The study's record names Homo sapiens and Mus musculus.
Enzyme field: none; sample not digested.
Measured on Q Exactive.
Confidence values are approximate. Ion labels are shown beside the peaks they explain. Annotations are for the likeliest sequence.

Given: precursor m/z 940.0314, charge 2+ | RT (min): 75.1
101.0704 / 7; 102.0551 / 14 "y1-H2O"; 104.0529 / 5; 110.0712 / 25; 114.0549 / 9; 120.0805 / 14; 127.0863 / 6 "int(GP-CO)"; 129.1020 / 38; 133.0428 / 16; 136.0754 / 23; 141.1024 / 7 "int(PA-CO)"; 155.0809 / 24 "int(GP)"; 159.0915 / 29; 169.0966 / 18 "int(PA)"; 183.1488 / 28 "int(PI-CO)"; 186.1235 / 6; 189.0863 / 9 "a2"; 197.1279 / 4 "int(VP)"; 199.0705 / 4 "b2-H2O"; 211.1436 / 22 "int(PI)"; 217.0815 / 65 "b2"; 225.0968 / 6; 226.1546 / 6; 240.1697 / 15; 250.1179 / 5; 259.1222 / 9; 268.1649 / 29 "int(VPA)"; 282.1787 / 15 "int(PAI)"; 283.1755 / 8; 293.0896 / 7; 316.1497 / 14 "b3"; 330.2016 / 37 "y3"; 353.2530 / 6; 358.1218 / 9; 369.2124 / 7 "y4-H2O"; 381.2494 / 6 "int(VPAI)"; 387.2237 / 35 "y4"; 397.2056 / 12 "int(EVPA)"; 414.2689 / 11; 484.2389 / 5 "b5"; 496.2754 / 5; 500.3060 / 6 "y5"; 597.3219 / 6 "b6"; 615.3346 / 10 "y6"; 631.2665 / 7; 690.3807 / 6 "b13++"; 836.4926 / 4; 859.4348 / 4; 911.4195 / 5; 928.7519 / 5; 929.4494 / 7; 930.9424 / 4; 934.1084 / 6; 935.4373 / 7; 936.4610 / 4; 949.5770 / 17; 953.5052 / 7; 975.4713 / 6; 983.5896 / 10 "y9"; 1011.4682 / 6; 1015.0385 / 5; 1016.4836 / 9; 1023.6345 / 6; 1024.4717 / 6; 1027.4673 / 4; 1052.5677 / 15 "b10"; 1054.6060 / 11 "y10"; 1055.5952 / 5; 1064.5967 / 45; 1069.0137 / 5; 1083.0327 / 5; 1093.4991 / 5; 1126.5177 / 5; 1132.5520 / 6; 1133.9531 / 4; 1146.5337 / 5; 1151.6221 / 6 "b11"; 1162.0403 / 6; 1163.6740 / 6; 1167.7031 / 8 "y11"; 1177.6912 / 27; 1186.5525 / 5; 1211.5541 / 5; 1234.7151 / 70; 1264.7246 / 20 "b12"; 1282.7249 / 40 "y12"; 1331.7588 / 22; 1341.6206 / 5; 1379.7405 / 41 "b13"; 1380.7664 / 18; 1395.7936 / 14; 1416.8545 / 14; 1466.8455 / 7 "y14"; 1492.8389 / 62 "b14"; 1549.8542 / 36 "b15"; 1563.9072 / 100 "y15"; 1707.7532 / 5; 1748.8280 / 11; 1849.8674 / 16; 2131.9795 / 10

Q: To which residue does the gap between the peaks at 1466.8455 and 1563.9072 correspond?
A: Gap of 97.0617 observed, consistent with residue mass 97.0528 for proline (P).

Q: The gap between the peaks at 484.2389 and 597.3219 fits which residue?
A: The interval measures 113.0830 and matches leucine or isoleucine (L/I), residue mass 113.0841.

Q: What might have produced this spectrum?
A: SEVPAIDLARVLDLGPIT [high]

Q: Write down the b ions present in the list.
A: b2, b3, b5, b6, b10, b11, b12, b13, b14 and b15.